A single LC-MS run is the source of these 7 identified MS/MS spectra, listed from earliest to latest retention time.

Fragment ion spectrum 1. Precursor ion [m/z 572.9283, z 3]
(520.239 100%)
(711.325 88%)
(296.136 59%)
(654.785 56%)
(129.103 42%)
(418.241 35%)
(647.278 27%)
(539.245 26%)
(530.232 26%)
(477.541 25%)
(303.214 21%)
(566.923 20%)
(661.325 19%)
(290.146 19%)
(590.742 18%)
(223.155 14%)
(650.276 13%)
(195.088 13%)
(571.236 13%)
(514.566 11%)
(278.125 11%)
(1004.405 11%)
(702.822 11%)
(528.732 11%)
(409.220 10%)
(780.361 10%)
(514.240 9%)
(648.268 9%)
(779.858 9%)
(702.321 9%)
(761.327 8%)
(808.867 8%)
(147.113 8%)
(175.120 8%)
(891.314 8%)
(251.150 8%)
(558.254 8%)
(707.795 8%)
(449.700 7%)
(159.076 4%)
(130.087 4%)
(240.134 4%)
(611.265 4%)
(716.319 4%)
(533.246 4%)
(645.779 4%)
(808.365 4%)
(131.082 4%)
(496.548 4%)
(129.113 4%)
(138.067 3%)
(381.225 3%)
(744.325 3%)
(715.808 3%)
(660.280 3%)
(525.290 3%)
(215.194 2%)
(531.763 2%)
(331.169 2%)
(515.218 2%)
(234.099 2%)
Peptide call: TGHISREC(+57.02)DQDDRK - secure
Formula: C66H109N25O27S; Intensity explained: 72%; Bonds covered: 9 of 13; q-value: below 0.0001; Source protein: CCHC-type domain-containing protein (100114151, A0A7M7HBL7); Measured neutral mass: 1715.763 Da; Residues whose order the peaks leave open: R6-D9, Q10-D11
Fragment annotation:
ion	m/z
y1	147.113
y2	303.214
y3	418.241
y5	661.325
y5++	331.169
y9++	611.265
y10++	654.785
y11++	711.325
y12++	779.858
y12+++	520.239
y13++	808.365
y13+++	539.245
b2	159.076
b3	296.136
b4	409.220
b9++	528.732
b11++	650.276
b12++	707.795
y1-H2O	129.103
y1-NH3	130.087
y10-H2O++	645.779
y11-H2O++	702.321
y11-NH3++	702.822
b3-H2O	278.125
a2	131.082
a4	381.225
precursor-H2O+++	566.923
GH internal	195.088
HI-CO internal	223.155
HI internal	251.150
QDDR internal	515.218
Imm-R	129.113
y12++ iso1	780.361

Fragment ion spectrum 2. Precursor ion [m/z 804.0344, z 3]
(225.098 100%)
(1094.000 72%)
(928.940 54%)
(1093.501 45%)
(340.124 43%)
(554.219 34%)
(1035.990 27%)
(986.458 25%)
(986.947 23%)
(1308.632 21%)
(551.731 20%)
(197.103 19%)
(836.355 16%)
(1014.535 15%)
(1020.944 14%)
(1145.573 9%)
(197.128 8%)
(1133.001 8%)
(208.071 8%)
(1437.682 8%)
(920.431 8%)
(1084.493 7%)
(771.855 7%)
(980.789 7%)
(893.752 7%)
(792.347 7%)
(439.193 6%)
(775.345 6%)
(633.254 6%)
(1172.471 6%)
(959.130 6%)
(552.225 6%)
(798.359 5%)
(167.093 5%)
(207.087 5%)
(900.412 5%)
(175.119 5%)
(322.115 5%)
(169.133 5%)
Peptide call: SHDVDGPQHEYMTGDRFYKK - probable
Formula: C105H152N30O34S; Intensity explained: 80%; Bonds covered: 9 of 19; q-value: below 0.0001; Source protein: Uncharacterized protein (A0A7M7TCF4); Measured neutral mass: 2409.081 Da; Residues whose order the peaks leave open: S1-H2, G6-Q8, T13-K20
Fragment annotation:
ion	m/z
y8	1014.535
y9	1145.573
y10	1308.632
y11	1437.682
y15++	928.940
y16++	986.458
y17++	1035.990
y18++	1093.501
b2	225.098
b3	340.124
b4	439.193
b5	554.219
b8	836.355
b10++	551.731
y15-NH3++	920.431
y18-H2O++	1084.493
b2-H2O	207.087
b3-H2O	322.115
a2	197.103
precursor-NH3+++	798.359
y18++ iso1	1094.000

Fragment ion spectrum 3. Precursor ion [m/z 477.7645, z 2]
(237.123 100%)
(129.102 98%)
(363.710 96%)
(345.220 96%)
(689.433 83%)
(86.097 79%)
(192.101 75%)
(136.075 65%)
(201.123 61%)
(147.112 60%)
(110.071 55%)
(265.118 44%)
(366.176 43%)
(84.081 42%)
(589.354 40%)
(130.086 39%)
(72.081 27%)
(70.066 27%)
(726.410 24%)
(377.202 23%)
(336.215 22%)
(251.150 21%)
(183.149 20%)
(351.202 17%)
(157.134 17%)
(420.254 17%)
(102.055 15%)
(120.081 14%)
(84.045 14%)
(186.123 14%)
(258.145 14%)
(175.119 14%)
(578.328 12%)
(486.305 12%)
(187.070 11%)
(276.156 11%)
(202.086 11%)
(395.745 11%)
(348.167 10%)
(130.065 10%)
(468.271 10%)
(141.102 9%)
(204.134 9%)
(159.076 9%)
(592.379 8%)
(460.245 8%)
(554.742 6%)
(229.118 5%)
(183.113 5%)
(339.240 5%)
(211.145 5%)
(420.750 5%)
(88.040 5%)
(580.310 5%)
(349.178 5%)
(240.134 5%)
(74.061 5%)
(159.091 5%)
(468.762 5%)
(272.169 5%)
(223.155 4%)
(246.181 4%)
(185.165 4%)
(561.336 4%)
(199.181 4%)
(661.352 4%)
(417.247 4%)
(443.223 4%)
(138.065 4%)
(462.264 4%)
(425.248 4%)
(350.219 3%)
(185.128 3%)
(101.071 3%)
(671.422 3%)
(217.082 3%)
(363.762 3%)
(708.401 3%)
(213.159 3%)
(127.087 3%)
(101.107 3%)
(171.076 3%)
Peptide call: DLHLVTEK - secure
Formula: C42H71N11O14; Intensity explained: 49%; Bonds covered: 7 of 7; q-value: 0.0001; Source protein: Leukotriene A(4) hydrolase (A0A7M7G9D0); Measured neutral mass: 953.514 Da; Residues whose order the peaks leave open: none
Fragment annotation:
ion	m/z
y1	147.112
y2	276.156
y3	377.202
y5	589.354
y6	726.410
y6++	363.710
y7++	420.254
b2	229.118
b3	366.176
b4++	240.134
b5	578.328
y1-H2O	129.102
y1-NH3	130.086
y2-H2O	258.145
y6-H2O	708.401
b3-H2O	348.167
a1	88.040
a2	201.123
precursor-H2O++	468.762
HLV internal	350.219
Imm-V	72.081
Imm-T	74.061
Imm-E-H2O	84.045
Imm-K-NH3	84.081
Imm-L/I	86.097
Imm-K	101.107
Imm-E	102.055
Imm-H	110.071

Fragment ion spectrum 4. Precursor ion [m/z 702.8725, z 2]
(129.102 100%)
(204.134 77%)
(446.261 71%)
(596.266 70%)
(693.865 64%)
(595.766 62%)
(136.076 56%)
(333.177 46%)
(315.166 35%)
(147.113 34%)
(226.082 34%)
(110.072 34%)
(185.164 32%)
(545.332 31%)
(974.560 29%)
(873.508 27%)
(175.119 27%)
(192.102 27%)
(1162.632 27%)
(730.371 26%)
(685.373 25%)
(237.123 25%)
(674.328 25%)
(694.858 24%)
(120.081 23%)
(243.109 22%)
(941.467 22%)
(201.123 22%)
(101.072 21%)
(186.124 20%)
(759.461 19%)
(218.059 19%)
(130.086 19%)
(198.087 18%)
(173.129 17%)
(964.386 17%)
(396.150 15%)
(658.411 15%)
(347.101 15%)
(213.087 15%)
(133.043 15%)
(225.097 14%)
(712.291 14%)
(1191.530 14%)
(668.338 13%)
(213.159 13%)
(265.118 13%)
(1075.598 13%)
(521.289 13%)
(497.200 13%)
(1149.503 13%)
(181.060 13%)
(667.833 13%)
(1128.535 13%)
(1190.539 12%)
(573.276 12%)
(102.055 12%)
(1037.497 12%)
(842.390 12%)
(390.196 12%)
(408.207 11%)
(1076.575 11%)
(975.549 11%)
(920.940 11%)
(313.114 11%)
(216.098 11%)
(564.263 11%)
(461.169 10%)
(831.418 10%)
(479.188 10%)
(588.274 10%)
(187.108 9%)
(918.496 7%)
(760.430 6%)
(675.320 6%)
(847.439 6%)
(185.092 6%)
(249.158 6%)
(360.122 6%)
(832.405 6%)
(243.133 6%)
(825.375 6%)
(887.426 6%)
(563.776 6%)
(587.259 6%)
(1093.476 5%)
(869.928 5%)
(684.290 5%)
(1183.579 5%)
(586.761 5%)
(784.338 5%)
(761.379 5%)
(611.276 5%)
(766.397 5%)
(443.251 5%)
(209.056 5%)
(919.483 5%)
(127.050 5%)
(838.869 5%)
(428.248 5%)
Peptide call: QNSTTNTLVIEGK - secure
Formula: C58H101N17O23; Intensity explained: 42%; Bonds covered: 11 of 12; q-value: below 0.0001; Measured neutral mass: 1403.730 Da; Residues whose order the peaks leave open: Q1-N2
Fragment annotation:
ion	m/z
y1	147.113
y2	204.134
y3	333.177
y4	446.261
y5	545.332
y6	658.411
y7	759.461
y8	873.508
y9	974.560
y10	1075.598
y11	1162.632
b2	243.109
y1-H2O	129.102
y1-NH3	130.086
y2-H2O	186.124
y2-NH3	187.108
y3-H2O	315.166
y4-H2O	428.248
b2-H2O	225.097
b2-NH3	226.082
b3-NH3	313.114
b9-H2O	941.467
a1	101.072
precursor-H2O++	693.865
Imm-E	102.055

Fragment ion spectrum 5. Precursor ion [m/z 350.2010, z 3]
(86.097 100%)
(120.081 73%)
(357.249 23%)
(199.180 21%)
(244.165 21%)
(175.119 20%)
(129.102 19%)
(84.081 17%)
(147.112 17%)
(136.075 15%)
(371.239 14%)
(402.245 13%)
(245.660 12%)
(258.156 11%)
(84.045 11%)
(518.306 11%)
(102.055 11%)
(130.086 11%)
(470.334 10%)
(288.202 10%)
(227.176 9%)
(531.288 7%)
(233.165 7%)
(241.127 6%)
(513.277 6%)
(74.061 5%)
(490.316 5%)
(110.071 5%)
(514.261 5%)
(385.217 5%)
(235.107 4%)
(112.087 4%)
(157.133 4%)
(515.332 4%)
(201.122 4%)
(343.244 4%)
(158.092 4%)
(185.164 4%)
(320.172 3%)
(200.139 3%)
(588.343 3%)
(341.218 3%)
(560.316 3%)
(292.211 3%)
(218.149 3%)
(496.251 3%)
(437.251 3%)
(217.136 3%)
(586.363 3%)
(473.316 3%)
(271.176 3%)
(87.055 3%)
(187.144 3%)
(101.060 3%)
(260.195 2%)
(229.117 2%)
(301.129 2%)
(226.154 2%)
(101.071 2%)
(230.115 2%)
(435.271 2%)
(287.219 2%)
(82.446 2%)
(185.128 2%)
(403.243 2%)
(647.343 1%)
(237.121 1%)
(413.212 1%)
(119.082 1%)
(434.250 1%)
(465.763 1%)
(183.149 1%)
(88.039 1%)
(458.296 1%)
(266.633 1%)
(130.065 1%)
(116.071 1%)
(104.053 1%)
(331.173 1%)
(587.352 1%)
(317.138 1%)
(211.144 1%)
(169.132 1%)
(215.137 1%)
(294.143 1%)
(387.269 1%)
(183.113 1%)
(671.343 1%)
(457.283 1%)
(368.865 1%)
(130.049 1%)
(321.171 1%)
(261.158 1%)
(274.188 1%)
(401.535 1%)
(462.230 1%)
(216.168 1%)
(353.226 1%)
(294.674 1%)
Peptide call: TRLFENLR - secure
Formula: C46H77N15O13; Intensity explained: 53%; Bonds covered: 6 of 7; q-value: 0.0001; Source protein: Histone deacetylase (A0A7M6UDB5); Measured neutral mass: 1047.581 Da; Residues whose order the peaks leave open: T1-R2
Fragment annotation:
ion	m/z
y1	175.119
y2	288.202
y3	402.245
y4	531.288
b2	258.156
b3	371.239
b4	518.306
y1-NH3	158.092
y2-NH3	271.176
y3-NH3	385.217
y4-H2O	513.277
y4-NH3	514.261
y7-NH3++	465.763
b2-NH3	241.127
b3-H2O	353.226
a1	74.061
a3	343.244
a4	490.316
LF-CO internal	233.165
LF internal	261.158
Imm-E-H2O	84.045
Imm-L/I	86.097
Imm-N	87.055
Imm-E	102.055
Imm-R-NH3	112.087
Imm-F	120.081

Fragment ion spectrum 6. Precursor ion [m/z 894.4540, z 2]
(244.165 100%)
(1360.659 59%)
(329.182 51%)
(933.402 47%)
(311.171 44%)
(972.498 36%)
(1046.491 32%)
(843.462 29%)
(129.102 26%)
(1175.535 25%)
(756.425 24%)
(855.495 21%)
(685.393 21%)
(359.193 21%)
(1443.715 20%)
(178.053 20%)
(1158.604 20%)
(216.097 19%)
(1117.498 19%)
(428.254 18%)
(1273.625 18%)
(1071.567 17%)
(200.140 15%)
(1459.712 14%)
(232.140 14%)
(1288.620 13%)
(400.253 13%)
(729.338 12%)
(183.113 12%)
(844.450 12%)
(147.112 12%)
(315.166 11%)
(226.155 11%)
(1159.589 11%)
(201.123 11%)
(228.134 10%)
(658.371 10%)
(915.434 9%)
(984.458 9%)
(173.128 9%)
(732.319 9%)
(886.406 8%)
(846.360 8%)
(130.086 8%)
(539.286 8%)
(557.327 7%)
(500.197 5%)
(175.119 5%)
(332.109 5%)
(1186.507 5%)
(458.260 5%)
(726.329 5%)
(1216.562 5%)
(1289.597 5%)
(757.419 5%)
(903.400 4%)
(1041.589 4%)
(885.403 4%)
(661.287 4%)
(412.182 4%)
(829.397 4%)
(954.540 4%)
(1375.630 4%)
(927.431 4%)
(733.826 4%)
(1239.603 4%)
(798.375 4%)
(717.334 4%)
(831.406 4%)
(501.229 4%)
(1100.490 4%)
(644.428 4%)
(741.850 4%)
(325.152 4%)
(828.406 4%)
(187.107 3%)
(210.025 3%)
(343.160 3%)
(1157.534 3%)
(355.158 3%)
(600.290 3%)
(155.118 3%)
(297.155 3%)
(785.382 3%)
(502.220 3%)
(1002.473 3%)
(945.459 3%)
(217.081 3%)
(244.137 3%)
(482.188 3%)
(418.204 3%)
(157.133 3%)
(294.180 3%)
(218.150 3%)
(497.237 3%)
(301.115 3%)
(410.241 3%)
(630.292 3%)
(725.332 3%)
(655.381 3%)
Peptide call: LSQVSDSVEGQTVVDPK - secure
Formula: C75H126N20O30; Intensity explained: 56%; Bonds covered: 15 of 16; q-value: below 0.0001; Source protein: Pre-mRNA-processing factor 6 (100120585, A0A7M7LM31); Measured neutral mass: 1786.893 Da; Residues whose order the peaks leave open: L1-S2
Fragment annotation:
ion	m/z
y1	147.112
y2	244.165
y3	359.193
y4	458.260
y5	557.327
y6	658.371
y8	843.462
y9	972.498
y10	1071.567
y11	1158.604
y12	1273.625
y13	1360.659
y14	1459.712
b2	201.123
b3	329.182
b4	428.254
b7	717.334
b9	945.459
b10	1002.473
y1-H2O	129.102
y1-NH3	130.086
y2-H2O	226.155
y15-H2O++	785.382
y16-NH3++	829.397
b2-H2O	183.113
b3-H2O	311.171
b4-H2O	410.241
b9-H2O	927.431
b10-H2O	984.458
a2	173.128
a4	400.253
VS internal	187.107
QV-CO internal	200.140
SQ internal	216.097
QV internal	228.134
SQV-H2O internal	297.155
SQV internal	315.166

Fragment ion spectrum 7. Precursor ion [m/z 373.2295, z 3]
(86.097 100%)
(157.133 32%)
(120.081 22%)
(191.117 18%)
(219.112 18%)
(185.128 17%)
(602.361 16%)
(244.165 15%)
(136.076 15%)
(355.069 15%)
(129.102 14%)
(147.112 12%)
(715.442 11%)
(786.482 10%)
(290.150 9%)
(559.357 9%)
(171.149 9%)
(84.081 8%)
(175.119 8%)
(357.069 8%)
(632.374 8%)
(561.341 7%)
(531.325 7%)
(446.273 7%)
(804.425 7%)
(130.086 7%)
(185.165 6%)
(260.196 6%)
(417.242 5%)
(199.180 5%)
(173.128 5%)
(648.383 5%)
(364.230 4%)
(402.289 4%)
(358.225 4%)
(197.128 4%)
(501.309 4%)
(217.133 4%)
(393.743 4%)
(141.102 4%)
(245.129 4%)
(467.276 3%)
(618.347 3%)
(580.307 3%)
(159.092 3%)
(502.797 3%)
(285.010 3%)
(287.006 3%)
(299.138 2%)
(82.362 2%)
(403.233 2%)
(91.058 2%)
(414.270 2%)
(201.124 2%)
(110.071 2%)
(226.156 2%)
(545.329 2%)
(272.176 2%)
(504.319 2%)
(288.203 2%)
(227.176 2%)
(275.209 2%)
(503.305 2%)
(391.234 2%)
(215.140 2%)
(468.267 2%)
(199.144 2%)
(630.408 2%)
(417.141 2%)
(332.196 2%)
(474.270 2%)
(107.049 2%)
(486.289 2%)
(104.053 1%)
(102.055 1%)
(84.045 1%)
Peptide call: IAFALAEVRK - secure
Formula: C52H88N14O13; Intensity explained: 59%; Bonds covered: 7 of 9; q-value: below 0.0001; Measured neutral mass: 1116.667 Da; Residues whose order the peaks leave open: E7-R9
Fragment annotation:
ion	m/z
y1	147.112
y4	531.325
y5	602.361
y6	715.442
y6++	358.225
y7	786.482
y7++	393.743
y8++	467.276
y9++	502.797
b2	185.128
b3	332.196
b4	403.233
b9++	486.289
y1-H2O	129.102
y1-NH3	130.086
a2	157.133
AF-CO internal	191.117
AF internal	219.112
AFA internal	290.150
Imm-E-H2O	84.045
Imm-K-NH3	84.081
Imm-L/I	86.097
Imm-E	102.055
Imm-F	120.081

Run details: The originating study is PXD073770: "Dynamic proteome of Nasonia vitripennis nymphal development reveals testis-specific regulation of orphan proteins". Taxonomy: Nasonia vitripennis. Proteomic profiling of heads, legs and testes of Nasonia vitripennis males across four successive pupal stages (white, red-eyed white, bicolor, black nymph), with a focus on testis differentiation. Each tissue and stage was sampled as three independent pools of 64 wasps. For digestion, trypsin was used. Spectra from Q Exactive HF.